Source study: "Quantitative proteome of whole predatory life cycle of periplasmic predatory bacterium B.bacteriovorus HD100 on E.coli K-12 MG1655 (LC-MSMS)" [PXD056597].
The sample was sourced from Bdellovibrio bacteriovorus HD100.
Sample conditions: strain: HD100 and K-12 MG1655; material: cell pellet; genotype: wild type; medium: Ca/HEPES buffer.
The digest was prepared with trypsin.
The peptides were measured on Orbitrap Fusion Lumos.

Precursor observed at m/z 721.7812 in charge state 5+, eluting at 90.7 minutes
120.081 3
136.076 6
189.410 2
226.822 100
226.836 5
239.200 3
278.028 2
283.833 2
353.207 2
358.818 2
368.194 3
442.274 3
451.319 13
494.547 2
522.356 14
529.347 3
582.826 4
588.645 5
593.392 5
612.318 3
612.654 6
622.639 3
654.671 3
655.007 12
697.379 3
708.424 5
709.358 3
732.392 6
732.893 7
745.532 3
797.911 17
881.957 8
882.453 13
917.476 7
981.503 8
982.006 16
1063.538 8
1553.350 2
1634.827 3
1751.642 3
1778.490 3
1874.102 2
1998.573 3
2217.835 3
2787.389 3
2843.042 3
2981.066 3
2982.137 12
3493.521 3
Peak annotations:
b11++	797.911
b15++ isotope	982.006
y2	522.356
y1	451.319
b13++ isotope	882.453
b15++	981.503
b13++	881.957
b14++	917.476
b10++ isotope	732.893
Imm-Y	136.076
b10++	732.392
y4	708.424
y3	593.392
b7++	582.826
b1	442.274
internal-PAAQ	368.194
b15+++	654.671
Imm-F	120.081
ID: [+304.2071]-HLPLDFHPMAMPAAQYFEAIALQDAAK[+304.2071] (confidence 0.90)
PTMs: a TMTpro tag on the N-terminus and a TMTpro tag on K27
Share of listed intensity explained: 40%
Bond coverage: 11 of 26
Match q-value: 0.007
Protein match: Disulfide interchange protein (Bd0789, Q6MPQ8)
Protein's organism: Bdellovibrio bacteriovorus
Neutral mass: 3603.870 Da
Stretches of unproven order: L2-H7, P8-A10, P12-A13, Y16-Q23